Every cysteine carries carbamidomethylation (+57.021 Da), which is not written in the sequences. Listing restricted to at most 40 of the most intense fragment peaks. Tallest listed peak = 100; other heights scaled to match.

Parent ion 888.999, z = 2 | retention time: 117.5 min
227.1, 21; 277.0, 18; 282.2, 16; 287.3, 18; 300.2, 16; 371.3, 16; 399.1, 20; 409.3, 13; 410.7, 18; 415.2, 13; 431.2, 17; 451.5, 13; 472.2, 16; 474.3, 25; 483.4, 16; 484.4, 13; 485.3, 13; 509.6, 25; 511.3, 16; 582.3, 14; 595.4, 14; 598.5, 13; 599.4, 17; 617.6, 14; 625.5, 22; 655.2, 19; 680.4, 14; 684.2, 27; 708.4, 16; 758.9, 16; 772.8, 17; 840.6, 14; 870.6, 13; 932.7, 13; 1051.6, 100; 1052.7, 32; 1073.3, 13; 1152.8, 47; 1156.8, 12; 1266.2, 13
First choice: LGEVLLTPYGGLFELR, probability 90%
Calculated monoisotopic mass: 1775.9822 Da; Cleavages seen: 4 of 15; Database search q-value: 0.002; Source protein: Ribosomal protein S2-related protein (DR_2241, Q9RS86); Location: 292-307; Species: Deinococcus radiodurans
What each peak is:
227.1, 21 unassigned; 277.0, 18 unassigned; 282.2, 16 b3-H2O; 287.3, 18 unassigned; 300.2, 16 b3; 371.3, 16 a4; 399.1, 20 b4; 409.3, 13 unassigned; 410.7, 18 unassigned; 415.2, 13 unassigned; 431.2, 17 unassigned; 451.5, 13 unassigned; 472.2, 16 unassigned; 474.3, 25 unassigned; 483.4, 16 unassigned; 484.4, 13 unassigned; 485.3, 13 unassigned; 509.6, 25 unassigned; 511.3, 16 unassigned; 582.3, 14 unassigned; 595.4, 14 unassigned; 598.5, 13 unassigned; 599.4, 17 unassigned; 617.6, 14 unassigned; 625.5, 22 b6; 655.2, 19 unassigned; 680.4, 14 unassigned; 684.2, 27 unassigned; 708.4, 16 b7-H2O; 758.9, 16 unassigned; 772.8, 17 unassigned; 840.6, 14 unassigned; 870.6, 13 unassigned; 932.7, 13 unassigned; 1051.6, 100 y9; 1052.7, 32 y9 13C; 1073.3, 13 unassigned; 1152.8, 47 y10; 1156.8, 12 unassigned; 1266.2, 13 unassigned

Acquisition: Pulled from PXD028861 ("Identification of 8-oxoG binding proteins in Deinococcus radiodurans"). The sample comes from Deinococcus radiodurans R1 = ATCC 13939 = DSM 20539. Experimental condition: strain: R1 (ATCC 13939); material: whole-cell lysate; genotype: wild type; treatment: 8-oxoG-modified RNA bait; medium: TGY; time: harvested at OD600 0.8; extract: RNA affinity pull-down eluate. Digestion protease: trypsin. MS2 fragmentation method: HCD. MS2 resolution: low (0.5 m/z tolerance).